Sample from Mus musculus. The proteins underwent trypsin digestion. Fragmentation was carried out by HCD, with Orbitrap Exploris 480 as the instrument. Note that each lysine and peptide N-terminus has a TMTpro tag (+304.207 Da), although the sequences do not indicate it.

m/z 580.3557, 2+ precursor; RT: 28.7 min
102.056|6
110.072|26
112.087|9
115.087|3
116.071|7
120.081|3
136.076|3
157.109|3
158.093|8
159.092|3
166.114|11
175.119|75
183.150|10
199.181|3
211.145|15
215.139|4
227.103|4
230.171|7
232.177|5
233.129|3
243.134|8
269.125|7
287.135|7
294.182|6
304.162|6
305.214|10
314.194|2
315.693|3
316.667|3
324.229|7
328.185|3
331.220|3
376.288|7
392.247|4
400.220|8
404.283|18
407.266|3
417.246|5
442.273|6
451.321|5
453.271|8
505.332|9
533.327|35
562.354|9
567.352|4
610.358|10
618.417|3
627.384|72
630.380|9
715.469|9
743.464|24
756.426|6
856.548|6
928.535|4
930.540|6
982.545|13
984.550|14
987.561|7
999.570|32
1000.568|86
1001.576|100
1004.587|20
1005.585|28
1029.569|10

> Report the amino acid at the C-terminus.
Arginine [R].

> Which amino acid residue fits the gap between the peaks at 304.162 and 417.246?
Difference 113.084, in line with leucine or isoleucine (L/I) (residue mass 113.084).

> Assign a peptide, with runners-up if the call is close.
VEPIIER (prob. 99%)

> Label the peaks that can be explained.
| m/z | ion |
|---|---|
| 175.119 | y1 +R |
| 304.162 | y2 +E |
| 417.246 | y3 +I |
| 627.384 | y5 +PI |
| 314.194 | y5^2 |
| 756.426 | y6 +E |
| 404.283 | b1 +V |
| 533.327 | b2 +E |
| 630.380 | b3 +P |
| 743.464 | b4 +I |
| 856.548 | b5 +I |
| 157.109 | y1-H2O |
| 158.093 | y1-NH3 |
| 287.135 | y2-NH3 |
| 400.220 | y3-NH3 |
| 610.358 | y5-NH3 |
| 376.288 | a1 |
| 505.332 | a2 |
| 715.469 | a4 |
| 324.229 | int. PII |
| 453.271 | int. EPII |
| 102.056 | immonium E |
| 112.087 | immonium R-NH3 |
| 305.214 | intact tag |

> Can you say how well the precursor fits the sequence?
The mass error is +3.0 ppm, as the calculated m/z is 580.3539.

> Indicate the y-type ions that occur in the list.
y1, y2, y3, y5 and y6.

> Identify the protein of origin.
DBH-like monooxygenase protein 1 (Moxd1, Q9CXI3), residues 222 to 228.